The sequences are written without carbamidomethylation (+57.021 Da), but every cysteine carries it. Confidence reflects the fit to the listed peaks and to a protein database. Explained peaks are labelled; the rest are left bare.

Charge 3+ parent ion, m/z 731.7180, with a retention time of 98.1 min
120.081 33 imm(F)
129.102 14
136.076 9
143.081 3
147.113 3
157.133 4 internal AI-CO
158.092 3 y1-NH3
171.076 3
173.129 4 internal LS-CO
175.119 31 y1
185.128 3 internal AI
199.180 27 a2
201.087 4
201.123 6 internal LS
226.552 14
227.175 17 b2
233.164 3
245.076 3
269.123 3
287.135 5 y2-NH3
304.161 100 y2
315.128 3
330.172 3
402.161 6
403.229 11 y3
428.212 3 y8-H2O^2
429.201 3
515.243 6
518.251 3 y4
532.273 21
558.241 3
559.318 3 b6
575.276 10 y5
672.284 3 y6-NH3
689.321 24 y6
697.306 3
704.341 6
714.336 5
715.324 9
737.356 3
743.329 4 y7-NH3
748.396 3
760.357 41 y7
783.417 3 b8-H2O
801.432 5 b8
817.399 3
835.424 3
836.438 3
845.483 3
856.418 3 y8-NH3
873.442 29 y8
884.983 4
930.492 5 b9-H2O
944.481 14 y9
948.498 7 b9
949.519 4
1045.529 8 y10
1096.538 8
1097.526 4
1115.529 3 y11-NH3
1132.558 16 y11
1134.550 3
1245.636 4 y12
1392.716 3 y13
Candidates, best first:
1. ILSSASIEFLSTAIANGDVER, near certain
Mods: none
Calculated monoisotopic mass: 2192.1325 Da
Mass error: -0.1 ppm
Intensity explained: 72%
Backbone bonds with an ion: 15 of 20
Protein's organism: Fervidobacterium pennivorans
Neutral mass: 2192.132 Da

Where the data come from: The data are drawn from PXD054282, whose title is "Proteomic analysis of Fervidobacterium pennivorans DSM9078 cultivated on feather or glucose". The sample was sourced from Fervidobacterium pennivorans DSM 9078. Conditions of this sample: strain: DSM 9078; genome: CP003260. Digest: trypsin. Acquisition was done on Orbitrap Exploris 480.